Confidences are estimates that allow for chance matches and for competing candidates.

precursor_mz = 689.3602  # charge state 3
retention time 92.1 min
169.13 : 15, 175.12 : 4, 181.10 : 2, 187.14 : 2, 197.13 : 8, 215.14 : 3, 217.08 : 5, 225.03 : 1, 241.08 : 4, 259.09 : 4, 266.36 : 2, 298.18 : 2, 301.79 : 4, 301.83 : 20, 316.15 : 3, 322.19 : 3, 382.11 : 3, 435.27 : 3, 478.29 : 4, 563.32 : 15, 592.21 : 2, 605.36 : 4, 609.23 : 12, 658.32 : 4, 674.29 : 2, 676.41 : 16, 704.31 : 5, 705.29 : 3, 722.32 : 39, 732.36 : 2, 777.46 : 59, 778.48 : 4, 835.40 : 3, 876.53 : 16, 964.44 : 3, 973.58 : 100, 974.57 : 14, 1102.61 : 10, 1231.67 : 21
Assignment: SM[Oxidation]M[Oxidation]LNLIEEPVTLQLFR (99%)
PTMs: oxidation on M2 and oxidation on M3 | Molecular formula: C91H152N22O28S2 | Precursor error: -0.0 ppm | Share of listed intensity explained: 82% | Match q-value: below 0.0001 | Source protein: PX domain-containing protein (SMACR_01604, A0A8S9A2C1)
Fragment annotation: y1 = 175.12; y2 = 322.19; y3 = 435.27; y4 = 563.32; y5 = 676.41; y6 = 777.46; y7 = 876.53; y8 = 973.58; y9 = 1102.61; y10 = 1231.67; b3 = 382.11; b5 = 609.23; b6 = 722.32; b7 = 835.40; b8 = 964.44; y8-H2O++ = 478.29; b5-NH3 = 592.21; b6-CH4SO = 658.32; b6-H2O = 704.31; b6-NH3 = 705.29; int(TL-CO) = 187.14; int(PV) = 197.13; int(TL) = 215.14; int(EE-H2O) = 241.08; int(EE) = 259.09; int(PVT) = 298.18

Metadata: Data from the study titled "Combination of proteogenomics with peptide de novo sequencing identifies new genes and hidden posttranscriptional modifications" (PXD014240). The sample under study is from Sordaria macrospora. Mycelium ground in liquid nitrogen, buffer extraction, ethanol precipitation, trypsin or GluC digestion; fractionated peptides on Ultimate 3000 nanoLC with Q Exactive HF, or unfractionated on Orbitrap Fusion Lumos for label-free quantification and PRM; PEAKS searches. Recorded for this sample: strain: R19027 (wild type); genotype: wild type; genome: PRJNA391581; material: mycelium; time: 7 days; medium: BMM liquid medium; method: trypsin digestion, pH 8. Proteins were digested with trypsin.